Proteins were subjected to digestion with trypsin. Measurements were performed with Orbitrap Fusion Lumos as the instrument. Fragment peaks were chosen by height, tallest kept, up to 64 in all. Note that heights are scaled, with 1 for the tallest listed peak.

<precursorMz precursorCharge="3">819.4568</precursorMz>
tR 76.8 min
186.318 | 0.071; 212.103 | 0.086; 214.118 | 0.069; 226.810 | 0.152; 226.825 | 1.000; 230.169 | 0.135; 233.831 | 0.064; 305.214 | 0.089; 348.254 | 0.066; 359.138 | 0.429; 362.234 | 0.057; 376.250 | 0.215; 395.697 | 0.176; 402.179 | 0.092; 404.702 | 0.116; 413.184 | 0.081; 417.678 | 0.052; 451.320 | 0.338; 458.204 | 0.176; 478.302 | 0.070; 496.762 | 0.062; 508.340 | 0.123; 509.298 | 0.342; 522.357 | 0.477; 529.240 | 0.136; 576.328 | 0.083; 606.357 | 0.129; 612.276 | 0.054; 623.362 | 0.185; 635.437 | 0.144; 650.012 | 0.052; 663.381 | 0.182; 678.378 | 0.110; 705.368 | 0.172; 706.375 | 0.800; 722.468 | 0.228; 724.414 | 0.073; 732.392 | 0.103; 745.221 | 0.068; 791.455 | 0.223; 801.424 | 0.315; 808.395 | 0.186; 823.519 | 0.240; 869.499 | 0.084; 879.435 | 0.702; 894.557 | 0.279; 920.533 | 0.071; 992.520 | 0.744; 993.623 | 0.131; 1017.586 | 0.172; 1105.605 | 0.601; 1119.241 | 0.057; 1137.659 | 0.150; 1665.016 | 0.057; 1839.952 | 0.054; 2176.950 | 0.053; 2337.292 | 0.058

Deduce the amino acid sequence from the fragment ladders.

Neutral precursor mass: 2455.349 Da, from m/z 819.4568 at charge 3+.

We read the y series from the C-terminus, starting from water plus a proton (19.018):
y1 451.320: +432.302 = K(+304.21)
y2 522.357: +71.037 = A
y3 635.437: +113.080 = L/I
y4 722.468: +87.031 = S
y5 823.519: +101.051 = T
y6 894.557: +71.038 = A
y7 993.623: +99.066 = V
From the final y ion to the whole peptide (MH+): 1462.73 = a gap that this step does not resolve

b fragments, read from the N-terminus, starting with one proton (1.007):
b1 362.234: +361.227 = G with the terminal +304.21
b ion 808.395: +446.161 = a gap that this step does not resolve
b ion 879.435: +71.040 = A
b ion 992.520: +113.085 = L/I
b ion 1105.605: +113.085 = L/I

Joining the ladders at b 1105.605 and y 993.623: 358.14 = a gap that this step does not resolve

From these steps alone: (tmtpro)-G{446.161}ALL{358.14}VATSLAK(tmtpro). L stands for leucine or isoleucine, which have the same mass.

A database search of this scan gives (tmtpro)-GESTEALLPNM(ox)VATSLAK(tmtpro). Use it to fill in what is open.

ESTE accounts for the 446.161 gap (calc. 446.165).
PNM(ox) accounts for the 358.14 gap (calc. 358.131).
The whole peptide comes to 2455.349 Da, against 2455.349 measured.

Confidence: 0.99
Marked peaks: [(305.21, "tag ion"), (359.14, "internal PNM(ox)"), (362.23, "b1"), (451.32, "y1"), (458.20, "internal PNM(ox)V"), (522.36, "y2"), (529.24, "internal PNM(ox)VA"), (635.44, "y3"), (722.47, "y4"), (724.41, "y11-NH3 2+"), (808.40, "b5"), (823.52, "y5"), (879.44, "b6"), (894.56, "y6"), (992.52, "b7"), (993.62, "y7"), (1105.61, "b8")]